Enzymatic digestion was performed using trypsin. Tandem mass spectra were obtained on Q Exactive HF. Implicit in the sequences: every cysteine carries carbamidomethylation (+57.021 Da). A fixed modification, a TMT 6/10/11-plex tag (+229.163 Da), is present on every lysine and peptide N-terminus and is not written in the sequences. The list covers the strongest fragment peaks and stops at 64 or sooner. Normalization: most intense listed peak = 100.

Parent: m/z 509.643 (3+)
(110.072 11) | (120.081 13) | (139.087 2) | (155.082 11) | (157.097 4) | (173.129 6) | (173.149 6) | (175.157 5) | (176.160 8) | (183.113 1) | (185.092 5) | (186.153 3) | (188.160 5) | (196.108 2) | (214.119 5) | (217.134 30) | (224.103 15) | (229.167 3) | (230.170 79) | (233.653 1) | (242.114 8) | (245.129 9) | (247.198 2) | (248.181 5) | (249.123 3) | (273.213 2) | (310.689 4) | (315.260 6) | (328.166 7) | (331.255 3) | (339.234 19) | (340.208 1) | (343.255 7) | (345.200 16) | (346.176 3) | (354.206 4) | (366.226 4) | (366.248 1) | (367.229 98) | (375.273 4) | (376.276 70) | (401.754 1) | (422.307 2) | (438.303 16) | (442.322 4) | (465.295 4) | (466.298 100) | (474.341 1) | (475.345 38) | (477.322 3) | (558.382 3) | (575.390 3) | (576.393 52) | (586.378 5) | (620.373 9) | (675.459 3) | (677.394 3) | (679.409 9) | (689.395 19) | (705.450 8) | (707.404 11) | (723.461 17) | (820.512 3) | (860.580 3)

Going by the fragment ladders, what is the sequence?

The precursor ion at m/z 509.643 carries charge 3+, so its neutral mass is 1525.907 Da.

Here is the y series, read from the C-terminus and starting from water plus a proton (19.018):
y1 376.276: +357.258 = K(+229.16)
y2 475.345: +99.069 = V
y3 576.393: +101.048 = T
y4 723.461: +147.068 = F
y5 820.512: +97.051 = P
Going from the last y ion to the whole peptide (MH+): 706.40 = an unresolved gap

b ladder (N-terminus first), start = proton (1.007):
b1 367.229: +366.222 = H with the terminal +229.16
b2 466.298: +99.069 = V
b4 620.373: +154.075 = a gap consistent with G + P
b5 707.404: +87.031 = S

From these steps alone: HV(154.075 Da)SPFTVK.

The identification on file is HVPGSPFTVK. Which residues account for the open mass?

The gap of 154.075 is PG, calculated 154.074.
Total: 1525.902 Da calculated, 1525.907 Da from the precursor.

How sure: very strong
Matched peaks: imm. H (110.072), imm. F (120.081), internal-PG (155.082), internal-SP-CO (157.097), internal-SP (185.092), internal-PF-CO (217.134), internal-PGS-H2O (224.103), tag ion (230.170), b2²⁺ (233.653), internal-PGS (242.114), internal-PF (245.129), internal-FT (249.123), b4²⁺ (310.689), internal-PFT-H2O (328.166), a1 (339.234), b5-H2O²⁺ (345.200), internal-PFT (346.176), b5²⁺ (354.206), b1 (367.229), y1 (376.276), y5-H2O²⁺ (401.754), a2 (438.303), b2 (466.298), y2 (475.345), y3-H2O (558.382), y3 (576.393), b4 (620.373), a5 (679.409), b5-H2O (689.395), y4-H2O (705.450), b5 (707.404), y4 (723.461), y5 (820.512)